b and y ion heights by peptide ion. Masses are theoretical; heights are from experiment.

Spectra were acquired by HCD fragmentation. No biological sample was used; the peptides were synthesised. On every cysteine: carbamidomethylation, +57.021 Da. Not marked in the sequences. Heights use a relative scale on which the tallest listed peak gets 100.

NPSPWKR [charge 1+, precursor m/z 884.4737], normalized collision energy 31
175.119;65 <y1>
586.346;32 <y4>
673.378;23 <y5>
710.362;100 <b6>
770.431;21 <y6>

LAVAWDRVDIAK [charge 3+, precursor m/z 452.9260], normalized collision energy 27
147.113;12 <y1>
185.128;25 <b2>
218.150;9 <y2>
284.197;3 <b3>
331.234;10 <y3>
351.219;1 <y6^2+>
355.234;1 <b4>
408.732;1 <y7^2+>
446.261;1 <y4>
501.772;15 <y8^2+>
513.772;1 <b9^2+>
537.291;45 <y9^2+>
541.313;1 <b5>
545.329;1 <y5>
586.825;100 <y10^2+>
622.343;70 <y11^2+>
701.430;2 <y6>
816.457;2 <y7>
1002.537;4 <y8>
1026.537;9 <b9>
1073.574;3 <y9>
1139.621;1 <b10>

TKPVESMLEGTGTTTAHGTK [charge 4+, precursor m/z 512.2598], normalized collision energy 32
147.113;36 <y1>
221.624;7 <y4^2+>
230.150;31 <b2>
248.160;10 <y2>
305.182;50 <y3>
307.666;6 <y6^2+>
321.676;6 <b6^2+>
358.190;20 <y7^2+>
408.714;12 <y8^2+>
437.225;57 <y9^2+>
442.241;44 <y4>
487.749;37 <y10^2+>
508.260;7 <b9^2+>
513.278;42 <y5>
516.259;100 <y11^2+>
555.314;10 <b5>
580.781;58 <y12^2+>
581.286;30 <b17^3+>
614.326;63 <y6>
637.323;35 <y13^2+>
642.346;54 <b6>
715.373;92 <y7>
746.359;7 <y15^2+>
773.386;94 <b7>
816.421;35 <y8>
873.442;70 <y9>
886.470;22 <b8>
974.490;11 <y10>
1031.512;31 <y11>
1160.554;6 <y12>

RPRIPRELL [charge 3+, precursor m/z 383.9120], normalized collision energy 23
132.102;69 <y1>
205.635;50 <b3^2+>
245.186;12 <y2>
254.161;7 <b2>
262.177;12 <b4^2+>
314.195;7 <y5^2+>
388.754;15 <b6^2+>
448.787;13 <y7^2+>
453.275;6 <b7^2+>
497.314;100 <y8^2+>
509.817;9 <b8^2+>
627.382;52 <y5>
740.466;24 <y6>

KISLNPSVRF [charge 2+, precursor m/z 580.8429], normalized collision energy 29
166.086;3 <y1>
242.186;29 <b2>
303.174;1 <y5^2+>
322.187;5 <y2>
329.218;8 <b3>
360.195;2 <y6^2+>
370.719;1 <b7^2+>
416.737;1 <y7^2+>
421.256;2 <y3>
442.302;9 <b4>
460.253;1 <y8^2+>
498.303;12 <b9^2+>
508.288;3 <y4>
516.795;2 <y9^2+>
556.345;8 <b5>
605.341;69 <y5>
653.398;1 <b6>
719.383;29 <y6>
740.430;1 <b7>
832.468;13 <y7>
839.499;1 <b8>
919.500;100 <y8>
1032.584;28 <y9>

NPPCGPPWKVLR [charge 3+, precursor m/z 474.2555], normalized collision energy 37
175.119;85 <y1>
212.103;9 <b2>
288.203;29 <y2>
387.271;69 <y3>
399.753;22 <y6^2+>
448.279;52 <y7^2+>
476.790;25 <y8^2+>
515.366;86 <y4>
556.805;66 <y9^2+>
605.332;58 <y10^2+>
653.858;8 <y11^2+>
701.446;51 <y5>
798.498;100 <y6>
895.551;40 <y7>
952.573;94 <y8>
1112.603;42 <y9>
1209.656;3 <y10>

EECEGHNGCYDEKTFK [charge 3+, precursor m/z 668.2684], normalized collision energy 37
147.113;85 <y1>
259.092;12 <b2>
294.181;85 <y2>
395.229;100 <y3>
523.324;45 <y4>
574.258;12 <y9^2+>
652.366;45 <y5>
699.809;21 <y11^2+>
767.393;73 <y6>
872.856;18 <y14^2+>
930.457;51 <y7>
1147.509;50 <y9>
1261.552;41 <y10>

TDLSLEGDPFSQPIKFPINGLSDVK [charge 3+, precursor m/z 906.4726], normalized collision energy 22
147.113;2 <y1>
217.082;23 <b2>
246.181;5 <y2>
330.166;35 <b3>
417.198;33 <b4>
471.766;3 <y9^2+>
530.282;23 <b5>
545.301;3 <y10^2+>
609.348;8 <y11^2+>
659.325;35 <b6>
714.417;19 <y13^2+>
716.346;6 <b7>
732.389;2 <y7>
778.446;3 <y14^2+>
814.912;4 <b15^2+>
821.962;7 <y15^2+>
831.373;17 <b8>
845.473;2 <y8>
888.446;13 <b16^2+>
942.525;20 <y9>
944.022;64 <y17^2+>
1001.536;15 <y18^2+>
1030.047;100 <y19^2+>
1089.594;20 <y10>
1094.568;97 <y20^2+>
1151.110;41 <y21^2+>
1179.105;4 <b22^2+>
1194.626;50 <y22^2+>
1251.168;8 <y23^2+>
1290.585;4 <b12>